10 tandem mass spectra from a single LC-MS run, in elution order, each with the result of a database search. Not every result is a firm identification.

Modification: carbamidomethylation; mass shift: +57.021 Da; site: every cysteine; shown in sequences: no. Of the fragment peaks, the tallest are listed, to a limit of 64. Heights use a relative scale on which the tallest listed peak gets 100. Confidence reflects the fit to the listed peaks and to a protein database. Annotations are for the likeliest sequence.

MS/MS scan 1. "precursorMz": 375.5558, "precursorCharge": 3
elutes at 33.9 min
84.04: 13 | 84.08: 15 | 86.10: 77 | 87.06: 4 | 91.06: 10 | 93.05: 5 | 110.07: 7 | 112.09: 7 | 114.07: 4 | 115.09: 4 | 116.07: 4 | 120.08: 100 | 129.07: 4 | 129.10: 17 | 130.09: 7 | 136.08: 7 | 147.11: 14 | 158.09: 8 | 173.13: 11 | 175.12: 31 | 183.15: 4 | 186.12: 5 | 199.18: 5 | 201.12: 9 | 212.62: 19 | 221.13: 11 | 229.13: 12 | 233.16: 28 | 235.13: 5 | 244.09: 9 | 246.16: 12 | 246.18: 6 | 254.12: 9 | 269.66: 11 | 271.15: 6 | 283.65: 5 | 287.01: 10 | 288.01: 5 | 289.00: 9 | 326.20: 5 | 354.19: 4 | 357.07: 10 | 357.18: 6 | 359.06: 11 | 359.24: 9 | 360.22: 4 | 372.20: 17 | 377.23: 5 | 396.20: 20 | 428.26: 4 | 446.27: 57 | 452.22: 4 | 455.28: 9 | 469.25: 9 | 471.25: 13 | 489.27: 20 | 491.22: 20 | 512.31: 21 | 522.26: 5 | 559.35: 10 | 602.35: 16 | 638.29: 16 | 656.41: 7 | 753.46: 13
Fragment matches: y1 +R 175.12, y2 +A 246.16, y3 +L 359.24, y4 +S 446.27, y5 +L 559.35, y6 +P 656.41, y7 +P 753.46, y7^2+ 377.23, y8^2+ +R 455.28, y9^2+ +N 512.31, b3 +TNR 372.20, b4 +P 469.25, b4^2+ 235.13, b5^2+ +P 283.65, y1-17 158.09, y2-17 229.13, y4-18 428.26, b3-18 354.19, b4-17 452.22, immonium L/I 86.10, immonium N 87.06, immonium R-17 112.09
Top candidate: TNRPPLSLAR
Match probability: 99%
Mods: none | Monoisotopic mass: 1123.6462 Da | Bonds covered: 9 of 9 | Taxon: Mytilus edulis

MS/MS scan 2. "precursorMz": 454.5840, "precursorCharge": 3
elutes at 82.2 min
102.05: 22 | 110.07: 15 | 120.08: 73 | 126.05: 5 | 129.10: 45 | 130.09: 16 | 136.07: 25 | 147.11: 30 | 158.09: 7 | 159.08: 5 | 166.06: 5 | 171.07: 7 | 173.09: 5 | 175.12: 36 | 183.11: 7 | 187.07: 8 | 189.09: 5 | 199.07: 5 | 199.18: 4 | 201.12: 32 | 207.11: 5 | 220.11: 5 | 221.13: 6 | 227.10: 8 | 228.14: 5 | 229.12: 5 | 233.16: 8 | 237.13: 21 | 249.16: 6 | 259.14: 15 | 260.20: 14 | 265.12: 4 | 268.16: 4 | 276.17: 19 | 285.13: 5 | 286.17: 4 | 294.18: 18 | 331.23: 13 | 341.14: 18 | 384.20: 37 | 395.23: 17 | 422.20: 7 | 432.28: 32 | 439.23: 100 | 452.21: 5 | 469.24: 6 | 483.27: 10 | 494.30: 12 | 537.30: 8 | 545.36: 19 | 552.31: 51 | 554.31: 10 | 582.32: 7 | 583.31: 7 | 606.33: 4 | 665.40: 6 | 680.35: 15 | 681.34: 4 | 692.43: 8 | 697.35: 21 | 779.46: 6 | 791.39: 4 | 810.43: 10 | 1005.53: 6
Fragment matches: y1 +R 175.12, y2 +T 276.17, y3 +Y 439.23, y4 +L 552.31, y5 +L 665.40, y8 +PEN 1005.53, b2 +DL 229.12, b5 +KPE 583.31, b6 +N 697.35, b7 +L 810.43, y1-17 158.09, y2-17 259.14, y3-17 422.20, a2 201.12, int PEN 341.14, int KPEN 469.24, immonium E 102.05, immonium Y 136.07
Top candidate: DLKPENLLYTR
Match probability: 99%
Mods: none | Monoisotopic mass: 1360.7351 Da | Bonds covered: 8 of 10
Apparently also in the isolation window: VHFVAEGEVTFK, 3+, precursor 454.90. Ions: y1 147.11, b2 237.13, y2 294.18, b3 384.20, y3 395.23, b4 483.27, y4 494.30, b5 554.31

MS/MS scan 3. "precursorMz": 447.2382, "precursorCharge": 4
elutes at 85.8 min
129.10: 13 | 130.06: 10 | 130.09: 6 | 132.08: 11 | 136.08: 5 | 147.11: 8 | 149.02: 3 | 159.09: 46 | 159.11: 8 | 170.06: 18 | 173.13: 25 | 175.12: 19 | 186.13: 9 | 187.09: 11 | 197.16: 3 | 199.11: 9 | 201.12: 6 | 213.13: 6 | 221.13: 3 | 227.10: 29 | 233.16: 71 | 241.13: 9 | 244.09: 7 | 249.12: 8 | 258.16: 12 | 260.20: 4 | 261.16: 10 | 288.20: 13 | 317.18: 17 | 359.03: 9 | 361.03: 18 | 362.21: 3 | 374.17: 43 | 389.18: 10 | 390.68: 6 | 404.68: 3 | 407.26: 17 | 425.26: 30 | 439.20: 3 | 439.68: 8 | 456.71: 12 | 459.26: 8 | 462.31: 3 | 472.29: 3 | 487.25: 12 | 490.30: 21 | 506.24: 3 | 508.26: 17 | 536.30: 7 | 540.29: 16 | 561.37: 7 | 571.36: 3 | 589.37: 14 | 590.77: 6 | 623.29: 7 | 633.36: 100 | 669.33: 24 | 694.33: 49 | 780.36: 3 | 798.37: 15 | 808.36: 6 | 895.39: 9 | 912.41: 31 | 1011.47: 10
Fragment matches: y1 +R 175.12, y2 +L 288.20, y3 +H 425.26, y3^2+ 213.13, y4 +D 540.29, y5 +E 669.33, y6 +E 798.37, y7 +N 912.41, y7^2+ 456.71, y8 +V 1011.47, y8^2+ 506.24, b4 490.30, b5 +V 589.37, y6-18 780.36, y6-18^2+ 390.68, y7-17 895.39, y9-17^2+ 590.77, b4-18 472.29, b5-18 571.36, a4 462.31, a5 561.37, int TFL 362.21, immonium W 159.09
Top candidate: KTFLVWVNEEDHLR
Match probability: 99%
Mods: none | Monoisotopic mass: 1784.9210 Da | Bonds covered: 10 of 13

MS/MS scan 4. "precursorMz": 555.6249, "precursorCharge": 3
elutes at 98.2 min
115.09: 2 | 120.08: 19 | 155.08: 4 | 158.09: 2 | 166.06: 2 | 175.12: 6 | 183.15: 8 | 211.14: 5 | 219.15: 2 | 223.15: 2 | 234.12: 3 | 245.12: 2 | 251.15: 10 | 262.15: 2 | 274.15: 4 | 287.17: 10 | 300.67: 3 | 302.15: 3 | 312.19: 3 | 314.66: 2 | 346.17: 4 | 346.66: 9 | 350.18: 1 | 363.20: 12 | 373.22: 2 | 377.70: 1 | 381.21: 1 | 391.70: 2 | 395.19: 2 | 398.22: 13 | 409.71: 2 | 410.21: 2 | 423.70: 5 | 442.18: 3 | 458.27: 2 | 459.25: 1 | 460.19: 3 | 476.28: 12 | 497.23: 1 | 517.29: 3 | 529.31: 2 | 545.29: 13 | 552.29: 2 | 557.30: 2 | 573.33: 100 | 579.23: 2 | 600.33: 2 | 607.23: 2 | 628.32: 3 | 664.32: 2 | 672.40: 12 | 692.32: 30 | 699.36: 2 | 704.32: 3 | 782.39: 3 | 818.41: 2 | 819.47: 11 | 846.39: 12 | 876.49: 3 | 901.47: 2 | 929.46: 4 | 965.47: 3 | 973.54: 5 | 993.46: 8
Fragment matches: y1 +R 175.12, y2 +S 262.15, y3 +T 363.20, y4 +L 476.28, y5 +P 573.33, y5^2+ 287.17, y6 +V 672.40, y7 +F 819.47, y8 +G 876.49, y9 +P 973.54, b2 +LH 251.15, b3 +F 398.22, b4 +F 545.29, b5 +M(+15.99) 692.32, b5^2+ 346.66, b6^2+ +P 395.19, b7 +G 846.39, b7^2+ 423.70, b8 +F 993.46, b8^2+ 497.23, y1-17 158.09, y2-17 245.12, y3-17 346.17, y4-18 458.27, y4-17 459.25, b7-64 782.39, b8-64 929.46, a2 223.15, a4 517.29, a5 664.32, a8 965.47, int PG 155.08, int PL-28 183.15, int PL 211.14, int PGF 302.15, int PLT 312.19, int FFM(+15.99) 442.18, int HFFM(+15.99) 579.23, immonium F 120.08
Top candidate: LHFFM(+15.99)PGFVPLTSR
Match probability: 99%
Mods: oxidation on M5 | Monoisotopic mass: 1663.8545 Da | Bonds covered: 12 of 13

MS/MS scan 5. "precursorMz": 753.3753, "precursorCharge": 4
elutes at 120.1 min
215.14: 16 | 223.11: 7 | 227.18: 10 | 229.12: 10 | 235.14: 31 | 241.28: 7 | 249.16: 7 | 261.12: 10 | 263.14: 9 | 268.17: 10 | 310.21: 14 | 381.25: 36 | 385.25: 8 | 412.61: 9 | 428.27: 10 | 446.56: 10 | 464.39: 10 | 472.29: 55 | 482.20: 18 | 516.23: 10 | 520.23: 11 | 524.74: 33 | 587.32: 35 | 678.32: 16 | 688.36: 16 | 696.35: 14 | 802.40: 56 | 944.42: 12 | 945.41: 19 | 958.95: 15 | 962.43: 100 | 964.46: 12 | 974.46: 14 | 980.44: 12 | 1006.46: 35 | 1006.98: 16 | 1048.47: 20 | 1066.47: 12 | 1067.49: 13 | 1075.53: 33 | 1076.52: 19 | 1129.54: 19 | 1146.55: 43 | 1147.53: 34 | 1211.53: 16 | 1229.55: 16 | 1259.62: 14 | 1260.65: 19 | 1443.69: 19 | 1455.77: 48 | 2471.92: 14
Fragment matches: y3 +PLR 385.25, y4 +S 472.29, y5 +D 587.32, y6 +T 688.36, y7 +N 802.40, y8 +C 962.43, y9 +L 1075.53, y10 +A 1146.55, y11 +I 1259.62, y13 +PV 1455.77, b4 482.20, b6 +PV 678.32, b10 1066.47, b11 +Y 1229.55, y8-18 944.42, y8-17 945.41, y10-17 1129.54, b10-18 1048.47, b10-18^2+ 524.74, b11-18 1211.53, int YV-28 235.14, int YV 263.14, int IPV 310.21, int PVIA 381.25
Top candidate: TDHQPVTEASYVNIPVIALCNTDSPLR
Match probability: 99%
Mods: only the fixed ones | Monoisotopic mass: 3009.4866 Da | Bonds covered: 14 of 26 | Taxon: Mytilus edulis

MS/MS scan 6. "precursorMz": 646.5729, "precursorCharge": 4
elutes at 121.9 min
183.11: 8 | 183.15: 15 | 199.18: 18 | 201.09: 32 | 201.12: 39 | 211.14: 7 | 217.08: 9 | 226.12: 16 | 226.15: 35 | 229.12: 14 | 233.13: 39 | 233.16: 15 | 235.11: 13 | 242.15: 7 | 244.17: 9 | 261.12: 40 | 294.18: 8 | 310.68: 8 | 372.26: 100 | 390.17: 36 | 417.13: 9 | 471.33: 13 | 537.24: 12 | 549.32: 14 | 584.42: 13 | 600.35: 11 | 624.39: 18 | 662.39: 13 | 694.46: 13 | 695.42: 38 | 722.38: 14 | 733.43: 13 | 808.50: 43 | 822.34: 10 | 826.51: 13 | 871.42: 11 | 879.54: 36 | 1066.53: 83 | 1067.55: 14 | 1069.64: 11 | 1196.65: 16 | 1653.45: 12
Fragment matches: y5 624.39, y6 +A 695.42, y7 +L 808.50, y8 +A 879.54, b2 +LS 201.12, b2-18 183.11
Top candidate: LSDIDKDGMLDADEWALANHLIK
Match probability: 60%

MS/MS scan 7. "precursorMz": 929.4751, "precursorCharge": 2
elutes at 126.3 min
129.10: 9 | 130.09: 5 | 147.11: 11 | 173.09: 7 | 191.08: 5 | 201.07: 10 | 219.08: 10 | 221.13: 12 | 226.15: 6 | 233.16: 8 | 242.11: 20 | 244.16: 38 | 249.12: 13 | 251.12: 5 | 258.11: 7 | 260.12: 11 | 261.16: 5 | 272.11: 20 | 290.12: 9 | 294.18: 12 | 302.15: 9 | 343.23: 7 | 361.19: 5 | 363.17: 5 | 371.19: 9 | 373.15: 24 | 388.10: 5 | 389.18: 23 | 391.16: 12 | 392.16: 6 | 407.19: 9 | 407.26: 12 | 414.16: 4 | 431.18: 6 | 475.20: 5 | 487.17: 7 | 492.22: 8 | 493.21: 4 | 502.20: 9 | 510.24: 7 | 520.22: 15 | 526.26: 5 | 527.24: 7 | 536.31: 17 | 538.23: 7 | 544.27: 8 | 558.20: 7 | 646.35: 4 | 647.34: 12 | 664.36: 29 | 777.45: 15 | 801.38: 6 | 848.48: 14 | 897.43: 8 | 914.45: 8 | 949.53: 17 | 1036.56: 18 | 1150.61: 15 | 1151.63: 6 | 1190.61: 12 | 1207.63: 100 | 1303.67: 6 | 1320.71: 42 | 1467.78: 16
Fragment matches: y1 +K 147.11, y2 +F 294.18, y3 +L 407.26, y4 +E 536.31, y5 +Q 664.36, y6 +I 777.45, y7 +A 848.48, y8 +T 949.53, y9 +S 1036.56, y10 +N 1150.61, y11 +G 1207.63, y12 +I 1320.71, y13 +F 1467.78, b2 +MS 219.08, b3 +A 290.12, b4 +T 391.16, b5 +F 538.23, y1-18 129.10, y1-17 130.09, y5-18 646.35, y5-17 647.34, y11-17 1190.61, b2-18 201.07, b3-18 272.11, b4-18 373.15, b5-18 520.22, a2 191.08, a4 363.17, a5 510.24, int AT 173.09, int TF-28 221.13, int FI-28 233.16, int SAT-18 242.11, int TF 249.12, int QE 258.11, int SAT 260.12, int FI 261.16, int SATF 407.19
Top candidate: MSATFIGNSTAIQELFK
Match probability: 50%
Next best: MSATFIGNSTAIQEIFK - 50%

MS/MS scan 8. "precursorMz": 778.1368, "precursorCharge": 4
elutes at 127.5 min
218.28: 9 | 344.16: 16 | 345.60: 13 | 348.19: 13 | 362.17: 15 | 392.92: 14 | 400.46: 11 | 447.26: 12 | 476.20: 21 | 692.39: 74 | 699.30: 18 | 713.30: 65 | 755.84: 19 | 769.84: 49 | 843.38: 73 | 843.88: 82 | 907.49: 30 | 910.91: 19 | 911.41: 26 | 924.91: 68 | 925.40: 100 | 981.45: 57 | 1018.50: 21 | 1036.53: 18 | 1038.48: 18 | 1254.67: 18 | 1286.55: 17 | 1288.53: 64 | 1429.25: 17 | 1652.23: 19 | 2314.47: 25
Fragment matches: y6 692.39, y8 +TN 907.49, b10 1288.53, b11^2+ +H 713.30, b12^2+ +L 769.84, b13^2+ +F 843.38, b14^2+ +Y 924.91, b15^2+ +L 981.45, y9-17 1018.50, int PTY-18 344.16, int PTY 362.17, b13^2+ M+1 843.88, b14^2+ M+1 925.40
Top candidate: DCHDRLEAYQHLFYLLQTNPTYLAK
Match probability: 90%
Mods: only the fixed ones | Monoisotopic mass: 3108.5127 Da | Bonds covered: 8 of 24 | Taxon: Mytilus edulis

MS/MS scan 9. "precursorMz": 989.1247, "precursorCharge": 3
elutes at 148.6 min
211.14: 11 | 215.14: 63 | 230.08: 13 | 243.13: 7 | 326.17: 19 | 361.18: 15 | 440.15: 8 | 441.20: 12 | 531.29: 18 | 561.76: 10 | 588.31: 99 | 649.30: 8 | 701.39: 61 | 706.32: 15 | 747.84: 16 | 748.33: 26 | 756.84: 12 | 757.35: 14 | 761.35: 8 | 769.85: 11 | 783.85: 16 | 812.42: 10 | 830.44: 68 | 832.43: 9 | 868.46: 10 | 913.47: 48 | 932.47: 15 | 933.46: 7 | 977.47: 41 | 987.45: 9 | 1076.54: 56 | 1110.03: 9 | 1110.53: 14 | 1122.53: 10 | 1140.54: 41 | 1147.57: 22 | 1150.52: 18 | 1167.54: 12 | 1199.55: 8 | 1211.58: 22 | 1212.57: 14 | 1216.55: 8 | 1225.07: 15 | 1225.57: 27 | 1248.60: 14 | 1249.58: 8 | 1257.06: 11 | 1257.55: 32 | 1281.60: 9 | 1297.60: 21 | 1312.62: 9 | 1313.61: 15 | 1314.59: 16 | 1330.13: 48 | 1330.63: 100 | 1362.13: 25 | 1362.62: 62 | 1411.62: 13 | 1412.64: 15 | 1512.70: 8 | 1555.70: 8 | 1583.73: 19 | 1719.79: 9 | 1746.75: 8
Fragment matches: y3 +GER 361.18, y5 +GL 531.29, y6 +G 588.31, y7 +L 701.39, y8 +E 830.44, y9 +M(+15.99) 977.47, y10 +Y 1140.54, y11 +A 1211.58, y12 +T 1312.62, y20^2+ 1199.55, y21^2+ +D 1257.06, y22^2+ +L 1313.61, y23^2+ +P 1362.13, b2 +EI 243.13, y8-18 812.42, y9-64 913.47, y10-64 1076.54, y10-18 1122.53, y10-18^2+ 561.76, y11-64 1147.57, y15-17 1719.79, y20-64^2+ 1167.54, y22-64^2+ 1281.60, y23-64^2+ 1330.13, b10-17 1212.57, b12-18^2+ 761.35, a2 215.14, int IP 211.14, int PLD 326.17, int YM(+15.99)E 440.15, int PLDD 441.20, y21^2+ M+1 1257.55, y23-64^2+ M+1 1330.63, y23^2+ M+1 1362.62
Top candidate: EIPLDDNFREYFNTAYM(+15.99)ELGGLGER
Match probability: 99%
Mods: oxidation on M17 | Monoisotopic mass: 2964.3600 Da | Bonds covered: 13 of 24

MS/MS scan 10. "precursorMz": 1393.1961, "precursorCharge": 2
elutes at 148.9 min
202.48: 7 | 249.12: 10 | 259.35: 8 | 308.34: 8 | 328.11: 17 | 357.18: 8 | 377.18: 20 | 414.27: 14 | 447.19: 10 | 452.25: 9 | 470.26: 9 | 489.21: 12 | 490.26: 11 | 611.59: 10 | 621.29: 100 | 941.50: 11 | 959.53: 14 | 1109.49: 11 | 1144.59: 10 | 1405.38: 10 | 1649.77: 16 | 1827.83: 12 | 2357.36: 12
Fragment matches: y5 621.29, y9 1109.49, b2 +TF 249.12, b3 +Q 377.18, b4 +L 490.26, b8 959.53, y14-64 1649.77, b8-18 941.50, int PDD 328.11, int LDQ 357.18, int QLLD 470.26, int VM(+15.99)QN 489.21
Top candidate: TFQLLDQIIYQDVVM(+15.99)QNVPDDFK
Match probability: 90%
Mods: oxidation on M15 | Monoisotopic mass: 2784.3680 Da | Bonds covered: 6 of 22 | Taxon: Mytilus edulis

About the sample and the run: The sample was taken from Mytilus edulis. Conditions of this sample: material: digestive gland mitochondria; extract: phosphoprotein enrichment; treatment: normoxic control. enzyme=trypsin. Spectra were acquired on Q Exactive.